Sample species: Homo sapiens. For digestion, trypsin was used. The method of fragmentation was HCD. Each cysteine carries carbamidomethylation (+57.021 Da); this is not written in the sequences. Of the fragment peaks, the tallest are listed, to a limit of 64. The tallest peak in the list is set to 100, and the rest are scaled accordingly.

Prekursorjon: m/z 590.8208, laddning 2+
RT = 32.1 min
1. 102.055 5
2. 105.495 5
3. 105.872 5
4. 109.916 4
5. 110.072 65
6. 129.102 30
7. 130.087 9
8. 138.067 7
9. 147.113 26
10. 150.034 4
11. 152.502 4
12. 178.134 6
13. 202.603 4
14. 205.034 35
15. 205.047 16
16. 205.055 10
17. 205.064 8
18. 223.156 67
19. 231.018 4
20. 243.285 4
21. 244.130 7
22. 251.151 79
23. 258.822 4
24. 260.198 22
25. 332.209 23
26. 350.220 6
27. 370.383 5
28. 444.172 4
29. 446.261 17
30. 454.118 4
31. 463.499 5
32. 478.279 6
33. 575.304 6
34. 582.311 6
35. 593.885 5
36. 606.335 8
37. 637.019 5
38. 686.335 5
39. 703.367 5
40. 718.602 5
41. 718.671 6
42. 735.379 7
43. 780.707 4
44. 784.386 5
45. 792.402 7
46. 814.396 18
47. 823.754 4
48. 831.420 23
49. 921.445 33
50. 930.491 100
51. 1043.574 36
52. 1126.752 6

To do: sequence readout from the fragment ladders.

The precursor at m/z 590.8208, charge 2+, has a neutral mass of 1179.627 Da.

From the C-terminus, the y series, with water plus one proton (19.018) as its origin:
y1 147.113: +128.095 = K
y2 260.198: +113.085 = L/I
y? 446.261: +186.063 = a gap that fits W, or A + D, or E + G (order open)
y? 575.304: +129.043 = E
y? 703.367: +128.063 = Q
y? 831.420: +128.053 = Q
y? 930.491: +99.071 = V
y? 1043.574: +113.083 = L/I
From the final y ion to the full peptide (MH+): 137.06 = H

Reading from the N-terminal end, the b series starts at a proton (1.007):
b2 251.151: +250.144 = a gap that fits H + L/I (order open)
b3 350.220: +99.069 = V
b4 478.279: +128.059 = Q
b5 606.335: +128.056 = Q
b6 735.379: +129.044 = E
b7 792.402: +57.023 = G
b8 921.445: +129.043 = a gap consistent with E
What is left from the last b ion to MH+ less water: 241.18 = a gap that fits K + L/I (order open)

From these steps alone: HLVQQEG[gap 129.043]LK. L stands for leucine or isoleucine, which have the same mass.

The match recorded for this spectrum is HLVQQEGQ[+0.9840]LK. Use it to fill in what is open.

129.043 = Q[+0.9840] (calculated 129.043)
Calculated mass 1179.625 Da; observed 1179.627 Da.

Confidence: 99%
Peak identities:
- 930.491: y8
- 251.151: b2
- 223.156: a2
- 110.072: imm(H)
- 1043.574: y9
- 921.445: b8
- 129.102: y1-H2O
- 147.113: y1
- 332.209: b3-H2O
- 831.420: y7
- 260.198: y2
- 814.396: y7-NH3
- 446.261: y4
- 130.087: y1-NH3
- 606.335: b5
- 792.402: b7
- 735.379: b6
- 582.311: precursor-NH3 2+
- 350.220: b3
- 575.304: y5
- 478.279: b4
- 686.335: y6-NH3
- 703.367: y6
- 102.055: imm(E)
- 444.172: int. QEGQ[+0.9840]